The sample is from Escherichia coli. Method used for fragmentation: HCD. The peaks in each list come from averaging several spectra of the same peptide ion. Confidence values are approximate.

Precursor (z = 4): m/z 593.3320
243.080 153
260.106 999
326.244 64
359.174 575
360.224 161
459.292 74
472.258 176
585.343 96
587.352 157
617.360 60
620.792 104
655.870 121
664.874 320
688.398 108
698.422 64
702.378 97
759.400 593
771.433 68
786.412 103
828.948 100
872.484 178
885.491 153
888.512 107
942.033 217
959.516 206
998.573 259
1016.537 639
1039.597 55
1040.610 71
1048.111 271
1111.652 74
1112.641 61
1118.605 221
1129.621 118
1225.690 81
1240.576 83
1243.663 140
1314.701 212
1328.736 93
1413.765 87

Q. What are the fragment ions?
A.
internal VIL	326.244
y3	360.224
y4	459.292
y5	587.352
y6	702.378
y7	759.400
y15++	771.433
y16++	828.948
y8	872.484
y17++	885.491
y18++	942.033
y9	959.516
y19++	998.573
y10	1016.537
y20++	1048.111
y11	1129.621
y12	1243.663
y13	1314.701
y14	1413.765

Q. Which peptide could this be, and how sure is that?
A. M[Oxidation]QVILLDKVANLGSLGDQVNVK
Estimated probability: 0.99

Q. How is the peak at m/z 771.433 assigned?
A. m/z 771.433 corresponds to y15++, i.e. the last 15 residues (KVANLGSLGDQVNVK), charge 2+.